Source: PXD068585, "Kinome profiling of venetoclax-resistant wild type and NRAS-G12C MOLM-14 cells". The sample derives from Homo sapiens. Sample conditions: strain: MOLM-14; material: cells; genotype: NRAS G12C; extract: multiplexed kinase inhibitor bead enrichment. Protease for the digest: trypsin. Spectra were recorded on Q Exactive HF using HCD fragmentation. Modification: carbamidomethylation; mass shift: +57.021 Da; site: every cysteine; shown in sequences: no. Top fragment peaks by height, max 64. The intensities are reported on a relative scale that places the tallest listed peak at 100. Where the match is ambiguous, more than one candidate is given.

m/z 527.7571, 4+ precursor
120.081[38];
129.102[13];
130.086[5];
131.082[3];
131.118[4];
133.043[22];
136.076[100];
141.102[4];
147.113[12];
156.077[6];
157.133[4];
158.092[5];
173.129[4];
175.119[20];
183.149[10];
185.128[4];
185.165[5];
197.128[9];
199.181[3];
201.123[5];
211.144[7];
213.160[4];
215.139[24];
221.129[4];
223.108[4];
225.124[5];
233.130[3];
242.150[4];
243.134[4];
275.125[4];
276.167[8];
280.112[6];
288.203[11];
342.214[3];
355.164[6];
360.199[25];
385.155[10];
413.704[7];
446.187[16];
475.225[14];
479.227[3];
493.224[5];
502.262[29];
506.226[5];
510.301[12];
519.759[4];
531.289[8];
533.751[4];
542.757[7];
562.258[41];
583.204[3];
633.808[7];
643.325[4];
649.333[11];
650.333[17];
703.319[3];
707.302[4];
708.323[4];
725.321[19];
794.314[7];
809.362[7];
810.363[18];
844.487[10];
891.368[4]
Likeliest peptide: ESHGKPGEYVLSVYSDGQR
P(correct): 0.90
PTMs: none
Molecular formula: C91H138N26O32
Intensity explained: 36%
Bond coverage: 7 of 18
Protein match: Tyrosine-protein kinase Fer (FER, P16591)
Residues: 484-502
Taxon: Homo sapiens
Ion assignments:
175.12,y1
360.20,y3
475.23,y4
562.26,y5
725.32,y6
493.22,b9²⁺
542.76,b10²⁺
158.09,y1-NH3
533.75,b10-H2O²⁺
633.81,b12-H2O²⁺
136.08,immonium Y